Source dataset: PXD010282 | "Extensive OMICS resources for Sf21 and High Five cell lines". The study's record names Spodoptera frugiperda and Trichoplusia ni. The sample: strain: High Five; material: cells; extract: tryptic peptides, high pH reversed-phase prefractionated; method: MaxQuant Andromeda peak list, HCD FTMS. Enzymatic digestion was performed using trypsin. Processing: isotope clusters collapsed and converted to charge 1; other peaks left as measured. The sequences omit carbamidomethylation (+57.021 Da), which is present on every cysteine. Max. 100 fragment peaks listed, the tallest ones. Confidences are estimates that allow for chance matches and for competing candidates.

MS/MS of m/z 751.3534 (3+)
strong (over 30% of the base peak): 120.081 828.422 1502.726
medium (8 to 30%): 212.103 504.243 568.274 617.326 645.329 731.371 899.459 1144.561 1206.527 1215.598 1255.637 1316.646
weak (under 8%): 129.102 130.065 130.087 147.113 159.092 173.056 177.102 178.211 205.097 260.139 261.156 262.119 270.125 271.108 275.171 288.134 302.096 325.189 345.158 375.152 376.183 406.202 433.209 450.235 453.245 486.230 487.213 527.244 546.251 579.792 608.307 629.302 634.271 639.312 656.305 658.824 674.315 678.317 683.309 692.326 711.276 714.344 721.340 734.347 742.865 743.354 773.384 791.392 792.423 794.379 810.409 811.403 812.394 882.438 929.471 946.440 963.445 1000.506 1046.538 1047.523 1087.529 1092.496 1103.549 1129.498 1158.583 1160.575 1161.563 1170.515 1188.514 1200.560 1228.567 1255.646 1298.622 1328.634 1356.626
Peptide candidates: {"FGLDSTAVGDEGGFAPNIQN(+0.98)NK": "very likely", "FGLDSTAVGDEGGFAPNIQNN(+0.98)K": "long shot"}
The site of the modification is ambiguous.
Calculated mass: 2251.0393 Da | Intensity explained: 58% | Bond coverage: 16 of 21 | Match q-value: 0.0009 | Residues whose order the peaks leave open: F1-G2, L3-D4, S5-A7, G9-D10
Ions assigned (best match):
120.081	imm F
129.102	y1-H2O
130.087	y1-NH3
147.113	y1
173.056	internal GD
177.102	a2
205.097	b2
212.103	internal PN
261.156	y2
262.119	internal GGF
302.096	internal GDE
325.189	internal PNI
375.152	internal DSTA
376.183	y3
406.202	y7-NH3++
433.209	b4
450.235	y8++
453.245	internal PNIQ
486.230	y4-H2O
487.213	y4-NH3
504.243	y4
568.274	internal PNIQN(+0.98)
617.326	y5
674.315	b7-H2O
692.326	b7
714.344	y6-NH3
731.371	y6
773.384	b8-H2O
791.392	b8
811.403	y7-NH3
828.422	y7
882.438	y8-NH3
899.459	y8
963.445	b10
1046.538	y9
1092.496	b11
1103.549	y10
1160.575	y11
1188.514	b13-H2O
1206.527	b13